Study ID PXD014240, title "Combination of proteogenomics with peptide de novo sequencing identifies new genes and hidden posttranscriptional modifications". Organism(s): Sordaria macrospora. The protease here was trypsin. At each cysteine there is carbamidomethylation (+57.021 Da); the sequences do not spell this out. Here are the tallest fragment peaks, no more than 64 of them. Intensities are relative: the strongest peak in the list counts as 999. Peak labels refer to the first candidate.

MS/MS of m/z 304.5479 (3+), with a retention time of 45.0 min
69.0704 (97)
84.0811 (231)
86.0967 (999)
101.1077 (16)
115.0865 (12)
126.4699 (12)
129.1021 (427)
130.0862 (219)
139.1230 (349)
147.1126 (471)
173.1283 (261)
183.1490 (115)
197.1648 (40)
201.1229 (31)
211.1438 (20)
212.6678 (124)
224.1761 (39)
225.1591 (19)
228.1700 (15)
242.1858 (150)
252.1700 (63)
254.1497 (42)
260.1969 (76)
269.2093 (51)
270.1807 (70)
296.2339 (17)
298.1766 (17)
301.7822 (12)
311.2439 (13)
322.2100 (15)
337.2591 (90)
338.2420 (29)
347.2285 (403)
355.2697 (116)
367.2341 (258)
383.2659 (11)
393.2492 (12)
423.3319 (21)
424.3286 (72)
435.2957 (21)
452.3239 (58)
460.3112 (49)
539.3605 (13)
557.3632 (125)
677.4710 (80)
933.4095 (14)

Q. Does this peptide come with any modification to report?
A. None to report.

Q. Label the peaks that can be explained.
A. y1 +K (147.1126); y2 +L (260.1969); y3 +S (347.2285); y4 +I (460.3112); y5 +P (557.3632); b2 +IK (242.1858); b3 +L (355.2697); b4 +P (452.3239); b7^2 +ISL (383.2659); y1-18 (129.1021); y1-17 (130.0862); y5-18 (539.3605); y5-18^2 (270.1807); b2-18 (224.1761); b2-17 (225.1591); b3-18 (337.2591); b3-17 (338.2420); b4-17 (435.2957); a4 (424.3286); int(IS-28) (173.1283); int(LP-28) (183.1490); int(IS) (201.1229); int(LP) (211.1438); int(PIS) (298.1766); immonium K-17 (84.0811); immonium L/I (86.0967); immonium K (101.1077)

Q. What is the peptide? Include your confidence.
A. IKLPISLK
Match confidence: almost certain

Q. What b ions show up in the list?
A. b2, b3, b4 and b7.

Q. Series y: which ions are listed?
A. y1, y2, y3, y4 and y5.